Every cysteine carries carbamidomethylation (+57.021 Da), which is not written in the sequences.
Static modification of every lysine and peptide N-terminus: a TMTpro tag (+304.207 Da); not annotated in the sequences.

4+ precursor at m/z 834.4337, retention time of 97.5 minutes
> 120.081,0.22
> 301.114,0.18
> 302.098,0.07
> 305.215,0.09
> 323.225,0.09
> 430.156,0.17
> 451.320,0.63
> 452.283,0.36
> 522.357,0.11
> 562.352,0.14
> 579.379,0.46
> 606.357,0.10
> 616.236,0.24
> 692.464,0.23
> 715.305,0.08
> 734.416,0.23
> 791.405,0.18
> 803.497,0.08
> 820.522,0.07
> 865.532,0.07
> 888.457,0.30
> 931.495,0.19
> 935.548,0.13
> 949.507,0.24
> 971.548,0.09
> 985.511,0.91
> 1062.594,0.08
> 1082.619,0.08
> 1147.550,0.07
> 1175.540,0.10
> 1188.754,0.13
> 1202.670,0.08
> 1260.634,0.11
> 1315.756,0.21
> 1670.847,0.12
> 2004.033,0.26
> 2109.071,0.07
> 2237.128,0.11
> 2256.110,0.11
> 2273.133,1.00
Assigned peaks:
y21: 2273.133
y9: 985.511
b1: 452.283
y8: 888.457
b6: 949.507
b4: 734.416
Imm-F: 120.081
b6-H2O: 931.495
y7: 791.405
b13: 1670.847
b18: 2237.128
y21-NH3: 2256.110
b3: 606.357
cleaved tag: 305.215
b7: 1062.594
b17: 2109.071
Assignment: FPGQNTLPGDGLFPLNNQLPPPSSTFPR with a sodium ion in place of a proton (+21.982 Da) (unlocalised) (prob. 40%)

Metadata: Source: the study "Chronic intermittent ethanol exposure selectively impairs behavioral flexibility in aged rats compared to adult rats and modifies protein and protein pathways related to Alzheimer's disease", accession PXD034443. Taxon: Rattus norvegicus. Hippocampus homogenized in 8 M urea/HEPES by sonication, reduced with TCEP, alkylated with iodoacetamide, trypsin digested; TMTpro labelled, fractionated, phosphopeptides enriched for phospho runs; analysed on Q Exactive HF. Recorded for this sample: material: hippocampus; time: aged (70 weeks old at start); tmt mix: ethanol gavage and water gavage rats; fraction: 13. The protease used was trypsin. Measurements were performed with Q Exactive HF as the instrument.